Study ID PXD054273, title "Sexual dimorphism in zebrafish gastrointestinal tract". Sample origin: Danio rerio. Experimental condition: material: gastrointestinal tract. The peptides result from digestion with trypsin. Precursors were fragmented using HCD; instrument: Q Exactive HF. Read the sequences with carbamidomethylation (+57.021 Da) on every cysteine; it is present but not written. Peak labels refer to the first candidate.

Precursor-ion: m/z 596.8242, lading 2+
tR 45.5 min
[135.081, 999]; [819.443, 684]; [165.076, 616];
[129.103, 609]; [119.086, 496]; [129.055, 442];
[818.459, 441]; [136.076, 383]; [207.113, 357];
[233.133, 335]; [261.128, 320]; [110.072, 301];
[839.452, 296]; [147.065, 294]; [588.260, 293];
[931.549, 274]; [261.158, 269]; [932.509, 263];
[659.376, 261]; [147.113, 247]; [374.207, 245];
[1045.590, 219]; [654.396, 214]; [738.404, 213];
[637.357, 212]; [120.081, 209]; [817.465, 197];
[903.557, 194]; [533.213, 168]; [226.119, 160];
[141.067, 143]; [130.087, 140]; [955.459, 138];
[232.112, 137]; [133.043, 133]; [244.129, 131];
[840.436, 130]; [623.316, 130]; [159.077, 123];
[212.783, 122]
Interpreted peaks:
* 147.11 = y1 +K
* 623.32 = y6
* 819.44 = y8 +PV
* 932.51 = y9 +L
* 1045.59 = y10 +I
* 261.13 = b2 +M(+15.99)I
* 374.21 = b3 +L
* 129.10 = y1-H2O
* 130.09 = y1-NH3
* 233.13 = a2
* 120.08 = imm. F
Proposed peptide: M(+15.99)ILPVGASNFK (0.98)
Chemical formula: C54H89N13O15S
Calculated mass: 1191.6322 Da
Mass error: +1.4 ppm
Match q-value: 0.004
Organism: Danio rerio
Measured neutral mass: 1191.634 Da
Residues the ladder does not order: P4-V5, G6-F10